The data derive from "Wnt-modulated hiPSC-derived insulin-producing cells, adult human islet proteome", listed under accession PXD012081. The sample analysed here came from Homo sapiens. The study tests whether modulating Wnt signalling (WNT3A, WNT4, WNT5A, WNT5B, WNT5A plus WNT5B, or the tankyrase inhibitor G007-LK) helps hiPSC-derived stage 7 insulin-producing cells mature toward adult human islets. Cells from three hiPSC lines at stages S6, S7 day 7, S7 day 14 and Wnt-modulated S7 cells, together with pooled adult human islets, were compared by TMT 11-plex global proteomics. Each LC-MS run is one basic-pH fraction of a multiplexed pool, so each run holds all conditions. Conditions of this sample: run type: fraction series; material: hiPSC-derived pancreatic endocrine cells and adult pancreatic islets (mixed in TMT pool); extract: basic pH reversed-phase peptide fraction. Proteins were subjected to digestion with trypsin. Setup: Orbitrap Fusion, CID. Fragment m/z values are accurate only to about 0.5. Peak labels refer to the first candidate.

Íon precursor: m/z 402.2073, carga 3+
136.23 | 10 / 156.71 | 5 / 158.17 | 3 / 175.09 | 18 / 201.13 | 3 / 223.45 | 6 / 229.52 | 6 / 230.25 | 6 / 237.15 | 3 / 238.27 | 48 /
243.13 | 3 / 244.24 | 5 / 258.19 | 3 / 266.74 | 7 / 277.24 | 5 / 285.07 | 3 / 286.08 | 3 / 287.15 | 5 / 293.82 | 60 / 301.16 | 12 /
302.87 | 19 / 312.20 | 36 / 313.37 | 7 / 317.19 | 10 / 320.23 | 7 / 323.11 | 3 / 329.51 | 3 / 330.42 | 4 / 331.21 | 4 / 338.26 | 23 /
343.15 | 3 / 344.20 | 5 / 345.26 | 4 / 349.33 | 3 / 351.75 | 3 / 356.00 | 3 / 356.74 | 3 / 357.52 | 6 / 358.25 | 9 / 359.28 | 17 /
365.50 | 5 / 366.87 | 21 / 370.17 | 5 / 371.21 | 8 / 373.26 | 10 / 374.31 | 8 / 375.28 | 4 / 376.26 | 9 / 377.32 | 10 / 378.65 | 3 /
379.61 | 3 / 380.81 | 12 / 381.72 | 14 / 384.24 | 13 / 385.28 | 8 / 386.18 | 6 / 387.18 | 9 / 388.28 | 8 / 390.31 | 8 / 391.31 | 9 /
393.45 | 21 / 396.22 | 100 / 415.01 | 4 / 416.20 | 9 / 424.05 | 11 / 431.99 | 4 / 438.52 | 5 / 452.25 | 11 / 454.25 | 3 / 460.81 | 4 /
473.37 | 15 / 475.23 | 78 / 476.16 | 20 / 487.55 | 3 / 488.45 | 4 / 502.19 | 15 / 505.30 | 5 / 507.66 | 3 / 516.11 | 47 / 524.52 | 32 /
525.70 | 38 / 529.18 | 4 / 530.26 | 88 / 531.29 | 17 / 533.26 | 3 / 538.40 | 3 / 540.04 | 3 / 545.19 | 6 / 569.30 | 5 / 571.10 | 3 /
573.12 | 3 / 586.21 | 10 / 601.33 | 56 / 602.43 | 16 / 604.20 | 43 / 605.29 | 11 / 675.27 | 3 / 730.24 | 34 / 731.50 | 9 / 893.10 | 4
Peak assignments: y1 +R (175.09), y2 +H (312.20), y3 +Y (475.23), y3^2 (238.27), y4 +E (604.20), y4^2 (302.87), y5 +A (675.27), y5^2 (338.26), y6^2 +G (366.87), b1 +(+229.16)-G (287.15), b2 +W (473.37), b3 +G (530.26), b4 +A (601.33), b4^2 (301.16), b5 +E (730.24), b7^2 +YH (516.11), y4-H2O (586.21), a3 (502.19), prec-H2O^3 (396.22), y3 iso1 (476.16), b3 iso1 (531.29), b4 iso1 (602.43), y4 iso1 (605.29)
First choice: (+229.16)-GWGAEYHR (very high, 99%)
Error: +1.1 ppm | Explained intensity: 56% | Measured neutral mass: 1203.600 Da | Residues the ladder does not order: none